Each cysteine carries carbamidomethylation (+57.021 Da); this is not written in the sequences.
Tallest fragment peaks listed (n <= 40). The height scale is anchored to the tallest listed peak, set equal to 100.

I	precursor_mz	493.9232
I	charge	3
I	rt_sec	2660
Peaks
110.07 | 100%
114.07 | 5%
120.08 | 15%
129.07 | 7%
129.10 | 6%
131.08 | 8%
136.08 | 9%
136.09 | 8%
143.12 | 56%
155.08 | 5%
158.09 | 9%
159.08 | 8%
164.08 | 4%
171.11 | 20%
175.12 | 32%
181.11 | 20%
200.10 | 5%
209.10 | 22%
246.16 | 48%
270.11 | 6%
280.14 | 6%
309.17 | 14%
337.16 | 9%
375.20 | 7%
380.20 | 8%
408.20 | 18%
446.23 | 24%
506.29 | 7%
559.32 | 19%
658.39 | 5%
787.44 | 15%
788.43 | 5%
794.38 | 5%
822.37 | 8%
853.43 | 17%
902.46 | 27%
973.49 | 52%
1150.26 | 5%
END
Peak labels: [(110.07, "immonium H"), (129.07, "internal-AG"), (143.12, "a2"), (158.09, "y1-NH3"), (171.11, "b2"), (175.12, "y1"), (181.11, "internal-AH-CO"), (200.10, "internal-AGA"), (209.10, "internal-AH"), (246.16, "y2"), (280.14, "internal-AAH"), (337.16, "internal-GAAH"), (375.20, "y3"), (446.23, "y4"), (559.32, "y5"), (658.39, "y6"), (794.38, "a9"), (822.37, "b9"), (902.46, "y8"), (973.49, "y9")]
Shortlist: {"VAGAAHADEVLAEAR": "confident"}
Monoisotopic mass: 1478.7478 Da
Share of listed intensity explained: 75%
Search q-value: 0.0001
Measured neutral mass: 1478.748 Da

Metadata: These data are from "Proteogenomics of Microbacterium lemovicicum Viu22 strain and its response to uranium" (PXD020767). Species of origin: Microbacterium sp. LEw-1055. Experimental condition: strain: Viu22. The enzyme used for digestion was trypsin. The experiment used Q Exactive HF as its mass spectrometer.